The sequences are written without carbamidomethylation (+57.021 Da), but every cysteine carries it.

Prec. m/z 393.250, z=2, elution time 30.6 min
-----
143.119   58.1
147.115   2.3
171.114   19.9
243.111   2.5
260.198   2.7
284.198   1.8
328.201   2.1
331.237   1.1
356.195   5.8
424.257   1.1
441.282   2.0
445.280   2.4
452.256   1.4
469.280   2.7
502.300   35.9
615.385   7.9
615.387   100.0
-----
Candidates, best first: {"GILGNAIK": 0.99}
Molecular formula: C35H64N10O10
Theoretical neutral mass: 784.4807 Da
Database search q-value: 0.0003
Marked peaks:
m/z 147.115: y1
m/z 260.198: y2
m/z 331.237: y3
m/z 445.280: y4
m/z 502.300: y5
m/z 615.385: y6
m/z 171.114: b2
m/z 284.198: b3
m/z 143.119: a2
m/z 243.111: int(GNA)
m/z 356.195: int(LGNA)

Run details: The study covers Pan troglodytes and Pongo pygmaeus. Conditions of this sample: material: sperm cells. Cleaved with trypsin. The mass spectrometer used for acquisition was Orbitrap Fusion.